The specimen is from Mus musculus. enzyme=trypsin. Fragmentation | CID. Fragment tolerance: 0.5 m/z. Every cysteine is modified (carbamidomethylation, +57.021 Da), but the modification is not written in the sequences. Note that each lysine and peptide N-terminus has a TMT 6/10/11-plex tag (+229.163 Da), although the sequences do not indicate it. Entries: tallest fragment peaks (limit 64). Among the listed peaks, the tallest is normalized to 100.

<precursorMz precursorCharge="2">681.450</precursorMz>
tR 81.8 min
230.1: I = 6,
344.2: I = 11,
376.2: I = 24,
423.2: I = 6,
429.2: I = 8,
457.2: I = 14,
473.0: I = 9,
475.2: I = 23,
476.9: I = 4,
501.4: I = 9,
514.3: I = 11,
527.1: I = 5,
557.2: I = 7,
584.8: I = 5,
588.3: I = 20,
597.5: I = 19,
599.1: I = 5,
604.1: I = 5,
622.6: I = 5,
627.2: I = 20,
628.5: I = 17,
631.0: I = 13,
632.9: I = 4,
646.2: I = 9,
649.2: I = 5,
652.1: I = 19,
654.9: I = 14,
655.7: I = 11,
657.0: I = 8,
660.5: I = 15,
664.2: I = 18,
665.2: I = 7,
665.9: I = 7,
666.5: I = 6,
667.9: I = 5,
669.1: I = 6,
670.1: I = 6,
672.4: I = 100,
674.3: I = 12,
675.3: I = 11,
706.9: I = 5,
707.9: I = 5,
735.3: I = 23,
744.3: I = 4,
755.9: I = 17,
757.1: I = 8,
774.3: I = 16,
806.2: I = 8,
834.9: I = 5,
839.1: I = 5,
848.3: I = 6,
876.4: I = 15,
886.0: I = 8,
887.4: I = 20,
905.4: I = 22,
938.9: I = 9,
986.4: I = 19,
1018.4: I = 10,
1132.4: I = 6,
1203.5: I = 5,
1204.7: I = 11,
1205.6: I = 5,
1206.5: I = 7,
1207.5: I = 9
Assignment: NLGLFIVK
ID confidence: firm, 99%
Modifications: only the fixed ones
Chemical formula: C60[13C]8H114N12[15N]2O14
Theoretical neutral mass: 1360.8848 Da
Backbone bonds with an ion: 7 of 7
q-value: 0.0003
Protein: CCA tRNA nucleotidyltransferase 1, mitochondrial (Trnt1, Q8K1J6)
Taxon: Mus musculus
Residues whose order the peaks leave open: none
Labelled peaks: 344.2 is b1 | 376.2 is y1 | 429.2 is a2 | 457.2 is b2 or y2-18 | 475.2 is y2 | 514.3 is b3 | 588.3 is y3 | 627.2 is b4 | 672.4 is prec-18^2+ | 735.3 is y4 | 774.3 is b5 | 848.3 is y5 | 887.4 is b6 | 905.4 is y6 | 986.4 is b7 | 1018.4 is y7